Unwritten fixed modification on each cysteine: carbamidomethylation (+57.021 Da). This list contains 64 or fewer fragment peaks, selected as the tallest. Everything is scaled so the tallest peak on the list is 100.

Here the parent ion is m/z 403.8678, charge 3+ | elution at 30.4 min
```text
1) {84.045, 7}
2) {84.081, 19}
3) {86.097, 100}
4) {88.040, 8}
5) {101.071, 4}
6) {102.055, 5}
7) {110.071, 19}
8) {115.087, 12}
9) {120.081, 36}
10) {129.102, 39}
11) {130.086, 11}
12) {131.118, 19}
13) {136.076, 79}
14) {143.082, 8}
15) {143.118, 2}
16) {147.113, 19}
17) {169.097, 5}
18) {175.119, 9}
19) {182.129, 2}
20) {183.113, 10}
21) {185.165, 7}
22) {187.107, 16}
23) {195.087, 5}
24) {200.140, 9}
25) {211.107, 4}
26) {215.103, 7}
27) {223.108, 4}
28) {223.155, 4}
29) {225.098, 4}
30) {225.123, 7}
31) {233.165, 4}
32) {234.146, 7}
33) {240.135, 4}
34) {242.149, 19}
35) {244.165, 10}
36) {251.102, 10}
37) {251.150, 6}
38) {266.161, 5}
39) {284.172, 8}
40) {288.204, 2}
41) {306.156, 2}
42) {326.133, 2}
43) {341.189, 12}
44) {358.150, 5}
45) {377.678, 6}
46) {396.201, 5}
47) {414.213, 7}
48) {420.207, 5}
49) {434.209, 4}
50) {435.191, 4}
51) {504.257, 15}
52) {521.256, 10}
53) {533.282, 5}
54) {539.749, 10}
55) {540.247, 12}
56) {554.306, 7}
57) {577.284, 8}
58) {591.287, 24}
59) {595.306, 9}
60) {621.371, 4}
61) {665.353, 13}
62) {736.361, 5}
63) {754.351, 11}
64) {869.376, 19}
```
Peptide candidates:
* LQVDYSYGHK [99%]
Modifications: none; Molecular formula: C55H80N14O17; Explained intensity: 67%; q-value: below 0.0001; Observed mass: 1208.582 Da; Residues whose order the peaks leave open: L1-Q2
Peak annotations: 84.05 imm(Q-NH3) | 84.08 imm(K-NH3) | 86.10 imm(L/I) | 88.04 imm(D) | 101.07 imm(Q) | 110.07 imm(H) | 129.10 y_1-H2O | 130.09 y_1-NH3 | 136.08 imm(Y) | 147.11 y_1 | 187.11 int VD-CO | 195.09 int GH | 215.10 int VD | 223.11 int YS-CO | 225.12 b_2-NH3 | 242.15 b_2 | 251.10 int YS | 266.16 y_2-H2O | 284.17 y_2 | 341.19 y_3 | 358.15 int YGH | 377.68 y_6 2+ | 435.19 y_7 2+ | 504.26 y_4 | 539.75 y_9-H2O 2+ | 540.25 y_9-NH3 2+ | 591.29 y_5 | 754.35 y_6 | 869.38 y_7

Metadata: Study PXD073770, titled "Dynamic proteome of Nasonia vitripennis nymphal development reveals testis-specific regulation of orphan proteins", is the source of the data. Species: Nasonia vitripennis. The digesting enzyme was trypsin. MS used: Q Exactive HF.